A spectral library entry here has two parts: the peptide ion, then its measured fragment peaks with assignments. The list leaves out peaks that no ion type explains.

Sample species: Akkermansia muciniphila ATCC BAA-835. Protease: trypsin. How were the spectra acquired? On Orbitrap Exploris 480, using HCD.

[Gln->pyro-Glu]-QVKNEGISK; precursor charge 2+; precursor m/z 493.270
* 129.10 (100.0%) <y1-H2O+>
* 130.09 (18.5%) <y1-NH3+>
* 143.12 (4.3%) <internal GI-CO>
* 147.11 (32.3%) <y1+>
* 171.11 (3.6%) <internal GI>
* 173.13 (15.3%) <internal IS-CO>
* 183.11 (13.8%) <a2+>
* 201.12 (7.4%) <internal IS>
* 216.13 (13.0%) <y2-H2O+>
* 234.14 (48.6%) <y2+>
* 244.09 (3.7%) <internal NE>
* 339.20 (4.6%) <b3+>
* 379.71 (4.5%) <y7-NH3++>
* 388.22 (18.4%) <y7++>
* 404.25 (14.6%) <y4+>
* 435.24 (5.6%) <b4-H2O+>
* 436.22 (7.3%) <b4-NH3+>
* 453.25 (8.2%) <b4+>
* 484.27 (17.9%) <parent-H2O++>
* 533.29 (11.5%) <y5+>
* 582.29 (8.8%) <b5+>
* 621.30 (3.7%) <b6-H2O+>
* 622.29 (4.7%) <b6-NH3+>
* 629.33 (5.3%) <y6-H2O+>
* 639.31 (10.2%) <b6+>
* 647.34 (32.2%) <y6+>
* 724.40 (11.3%) <a7+>
* 735.37 (6.7%) <b7-NH3+>
* 752.39 (10.4%) <b7+>
* 758.40 (7.8%) <y7-NH3+>
* 775.43 (7.6%) <y7+>
* 839.43 (3.8%) <b8+>
Confidence: 99%

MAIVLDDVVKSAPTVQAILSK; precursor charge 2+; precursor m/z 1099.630
* 129.10 (69.0%) <y1-H2O+>
* 147.11 (17.7%) <y1+>
* 203.08 (34.6%) <b2+>
* 234.15 (36.2%) <y2+>
* 316.17 (97.6%) <b3+>
* 347.23 (52.6%) <y3+>
* 387.24 (18.2%) <a4+>
* 415.24 (80.8%) <b4+>
* 460.31 (24.1%) <y4+>
* 497.27 (14.3%) <internal PTVQA>
* 528.32 (21.6%) <b5+>
* 531.35 (26.8%) <y5+>
* 643.35 (18.3%) <b6+>
* 659.41 (30.7%) <y6+>
* 712.39 (20.0%) <b14-NH3++>
* 758.37 (50.2%) <b7+>
* 829.45 (15.0%) <a8+>
* 834.46 (14.5%) <b16++>
* 857.44 (52.1%) <b8+>
* 869.98 (26.5%) <b17++>
* 870.47 (43.0%) <b17++ isotope>
* 892.52 (18.0%) <y17++>
* 942.05 (19.9%) <y18++>
* 956.57 (86.2%) <y9+>
* 1027.61 (35.6%) <y10+>
* 1067.58 (29.6%) <b10-NH3+>
* 1114.65 (86.0%) <y11+>
* 1154.63 (24.4%) <b11-NH3+>
* 1171.65 (21.0%) <b11+>
* 1224.66 (32.8%) <b12-H2O+>
* 1242.72 (100.0%) <y12+>
* 1341.80 (57.5%) <y13+>
* 1555.93 (15.0%) <y15+>
* 1670.94 (16.3%) <y16+>
* 1784.03 (14.1%) <y17+>
Confidence: 99%